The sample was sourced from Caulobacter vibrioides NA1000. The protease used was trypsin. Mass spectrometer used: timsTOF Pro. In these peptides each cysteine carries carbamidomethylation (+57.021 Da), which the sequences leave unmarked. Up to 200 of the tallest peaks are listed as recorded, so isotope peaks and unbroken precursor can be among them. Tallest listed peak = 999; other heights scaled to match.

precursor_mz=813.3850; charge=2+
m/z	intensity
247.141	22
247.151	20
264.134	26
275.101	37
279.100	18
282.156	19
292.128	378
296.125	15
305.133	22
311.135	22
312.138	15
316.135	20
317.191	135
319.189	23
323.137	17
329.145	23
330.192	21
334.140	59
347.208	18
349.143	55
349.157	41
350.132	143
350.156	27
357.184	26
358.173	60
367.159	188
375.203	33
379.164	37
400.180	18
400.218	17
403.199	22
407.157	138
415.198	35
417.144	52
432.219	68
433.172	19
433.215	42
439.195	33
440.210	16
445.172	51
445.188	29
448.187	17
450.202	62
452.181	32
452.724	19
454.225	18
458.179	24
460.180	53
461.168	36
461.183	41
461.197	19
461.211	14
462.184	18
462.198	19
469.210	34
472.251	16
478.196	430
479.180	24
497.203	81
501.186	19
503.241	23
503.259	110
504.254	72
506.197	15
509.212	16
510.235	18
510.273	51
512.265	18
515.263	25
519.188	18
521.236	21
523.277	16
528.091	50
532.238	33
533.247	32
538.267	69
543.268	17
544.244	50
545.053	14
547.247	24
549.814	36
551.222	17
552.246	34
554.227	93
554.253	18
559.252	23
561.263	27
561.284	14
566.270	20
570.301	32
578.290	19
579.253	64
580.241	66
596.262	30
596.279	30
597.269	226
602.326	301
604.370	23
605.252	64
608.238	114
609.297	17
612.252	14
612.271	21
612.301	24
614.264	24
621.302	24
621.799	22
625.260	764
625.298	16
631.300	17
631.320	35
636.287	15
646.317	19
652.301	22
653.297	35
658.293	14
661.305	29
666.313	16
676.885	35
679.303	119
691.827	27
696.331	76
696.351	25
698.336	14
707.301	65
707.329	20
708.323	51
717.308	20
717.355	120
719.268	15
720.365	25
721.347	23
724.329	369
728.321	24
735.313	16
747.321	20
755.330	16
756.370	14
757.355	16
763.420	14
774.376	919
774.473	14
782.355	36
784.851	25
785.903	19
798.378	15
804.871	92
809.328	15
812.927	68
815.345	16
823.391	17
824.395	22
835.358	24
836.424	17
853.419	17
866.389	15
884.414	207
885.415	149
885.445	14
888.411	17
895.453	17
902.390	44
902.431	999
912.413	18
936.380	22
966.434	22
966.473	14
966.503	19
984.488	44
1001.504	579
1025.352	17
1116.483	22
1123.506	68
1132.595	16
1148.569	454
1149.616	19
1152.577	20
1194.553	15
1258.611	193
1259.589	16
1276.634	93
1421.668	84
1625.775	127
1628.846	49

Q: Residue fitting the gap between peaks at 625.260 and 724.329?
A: The difference is 99.069, which corresponds to valine (V), residue mass 99.068.

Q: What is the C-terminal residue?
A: The residue is arginine (R).

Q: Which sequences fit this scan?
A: ADYQFVQGDVADAAR
Estimated probability: 99%
Also possible: none

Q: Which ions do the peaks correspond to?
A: 902.431 [y9], 774.376 [y8], 625.260 [b5], 1001.504 [y10], 1148.569 [y11], 478.196 [b4], 292.128 [int YQ], 724.329 [b6], 602.326 [y6], 597.269 [a5], 884.414 [y9-H2O], 1258.611 [y12-H2O], 885.415 [y9-H2O 13C], 350.132 [b3], 407.157 [int DYQ], 317.191 [y3], 717.355 [y7], 608.238 [b5-NH3], 503.259 [y5], 554.227 [int DYQF], 1276.634 [y12], 804.871 [p-NH3++], 1421.668 [y13-H2O], 696.331 [a6], 538.267 [int YQFV], 1123.506 [b10], 432.219 [y4], 707.301 [b6-NH3], 460.180 [b4-H2O], 984.488 [y10-NH3], 461.168 [b4-NH3], 415.198 [y4-NH3], 375.203 [int QFV], 439.195 [int YQF], 264.134 [int YQ-CO], 835.358 [b7-NH3], 329.145 [int ADAA], 566.270 [y11-NH3++], 279.100 [int DY], 400.180 [int VQGD], 757.355 [y8-NH3], 1259.589 [y12-NH3], 1194.553 [b11], 756.370 [y8-H2O]

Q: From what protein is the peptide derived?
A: dTDP-glucose 4,6-dehydratase (rfbB, A0A0H3CDX1), residues 55 to 69.

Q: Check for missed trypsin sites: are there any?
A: The peptide contains none.